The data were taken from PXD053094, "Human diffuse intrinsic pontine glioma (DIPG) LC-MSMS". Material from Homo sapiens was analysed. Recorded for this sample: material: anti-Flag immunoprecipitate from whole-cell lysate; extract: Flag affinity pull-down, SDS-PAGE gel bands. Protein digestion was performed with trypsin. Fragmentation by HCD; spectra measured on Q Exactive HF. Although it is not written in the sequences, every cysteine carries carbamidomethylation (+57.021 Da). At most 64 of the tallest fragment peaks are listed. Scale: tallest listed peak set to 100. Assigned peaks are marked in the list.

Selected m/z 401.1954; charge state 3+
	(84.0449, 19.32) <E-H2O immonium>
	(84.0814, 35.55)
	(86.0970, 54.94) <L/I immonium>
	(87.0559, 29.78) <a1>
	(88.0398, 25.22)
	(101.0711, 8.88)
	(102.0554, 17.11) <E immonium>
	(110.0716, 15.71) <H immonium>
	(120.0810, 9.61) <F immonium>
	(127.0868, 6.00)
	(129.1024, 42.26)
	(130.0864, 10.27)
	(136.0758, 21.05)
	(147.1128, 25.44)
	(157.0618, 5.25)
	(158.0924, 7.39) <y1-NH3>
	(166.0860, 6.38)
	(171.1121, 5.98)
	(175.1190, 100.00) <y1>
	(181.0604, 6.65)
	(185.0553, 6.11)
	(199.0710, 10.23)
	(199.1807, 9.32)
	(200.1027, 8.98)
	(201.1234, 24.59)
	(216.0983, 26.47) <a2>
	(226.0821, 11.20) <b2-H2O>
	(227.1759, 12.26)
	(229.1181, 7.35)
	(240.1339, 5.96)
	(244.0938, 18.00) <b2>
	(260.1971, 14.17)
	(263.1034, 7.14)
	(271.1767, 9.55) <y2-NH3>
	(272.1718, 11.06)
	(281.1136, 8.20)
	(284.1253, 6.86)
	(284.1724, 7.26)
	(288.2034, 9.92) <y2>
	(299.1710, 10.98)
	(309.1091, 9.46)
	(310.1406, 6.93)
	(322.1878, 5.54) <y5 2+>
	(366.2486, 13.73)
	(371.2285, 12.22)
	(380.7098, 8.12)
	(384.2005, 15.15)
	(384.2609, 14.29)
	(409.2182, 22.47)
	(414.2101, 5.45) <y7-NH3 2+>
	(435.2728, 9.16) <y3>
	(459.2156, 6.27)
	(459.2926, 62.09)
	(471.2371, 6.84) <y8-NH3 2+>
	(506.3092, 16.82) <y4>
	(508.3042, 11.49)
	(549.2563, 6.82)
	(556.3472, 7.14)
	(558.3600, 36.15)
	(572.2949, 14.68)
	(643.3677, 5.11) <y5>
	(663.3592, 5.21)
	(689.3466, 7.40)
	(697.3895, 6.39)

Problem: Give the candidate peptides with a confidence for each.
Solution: NENNSHAFIR
P(correct): 99%

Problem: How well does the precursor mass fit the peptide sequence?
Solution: Against the calculated m/z of 401.1951, the error is +0.7 ppm.

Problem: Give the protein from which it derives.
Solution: Sister chromatid cohesion protein PDS5 homolog B (PDS5B, Q9NTI5), residues 1032 to 1041.

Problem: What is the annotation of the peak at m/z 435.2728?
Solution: Assignment for m/z 435.2728: y3, i.e. the last 3 residues (FIR), charge 1+.